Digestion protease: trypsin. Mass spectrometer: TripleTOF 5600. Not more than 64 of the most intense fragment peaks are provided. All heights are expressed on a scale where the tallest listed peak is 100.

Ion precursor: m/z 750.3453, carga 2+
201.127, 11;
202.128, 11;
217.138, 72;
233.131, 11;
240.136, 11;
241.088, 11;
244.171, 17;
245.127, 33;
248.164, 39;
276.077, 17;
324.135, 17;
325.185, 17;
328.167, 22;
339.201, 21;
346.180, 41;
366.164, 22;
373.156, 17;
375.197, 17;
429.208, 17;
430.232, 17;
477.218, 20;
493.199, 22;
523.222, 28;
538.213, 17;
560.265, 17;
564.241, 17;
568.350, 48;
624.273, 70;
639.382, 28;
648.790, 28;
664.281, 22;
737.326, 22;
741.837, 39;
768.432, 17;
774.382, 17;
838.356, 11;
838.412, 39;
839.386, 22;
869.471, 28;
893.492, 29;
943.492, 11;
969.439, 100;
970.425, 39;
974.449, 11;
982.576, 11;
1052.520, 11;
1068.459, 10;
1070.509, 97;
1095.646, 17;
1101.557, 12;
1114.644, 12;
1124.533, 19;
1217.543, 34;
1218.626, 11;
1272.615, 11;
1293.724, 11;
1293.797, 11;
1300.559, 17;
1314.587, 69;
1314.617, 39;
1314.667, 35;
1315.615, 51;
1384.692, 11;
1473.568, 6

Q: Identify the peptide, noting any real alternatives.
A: GQPFTMTITC(cam)DTK (confidence 0.99)

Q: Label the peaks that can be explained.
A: y2 +TK (248.164) | y4 +C(cam)D (523.222) | y5 +T (624.273) | y7 +TI (838.412) | y8 +M (969.439) | y9 +T (1070.509) | y10 +F (1217.543) | y11 +P (1314.617) | y11-H2O 2+ (648.790) | precursor-NH3 2+ (741.837) | internal-PFT-H2O (328.167) | internal-PFT (346.180) | internal-PFTM (477.218) | y11 13C (1315.615)

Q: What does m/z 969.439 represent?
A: For m/z 969.439, the assignment is y8: the last 8 residues (MTITCDTK), charge 1+.

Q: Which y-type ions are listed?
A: y2, y4, y5, y7, y8, y9, y10 and y11.

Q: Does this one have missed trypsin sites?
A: Zero.

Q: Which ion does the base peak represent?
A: m/z 969.439: y8, the last 8 residues (MTITCDTK), charge 1+.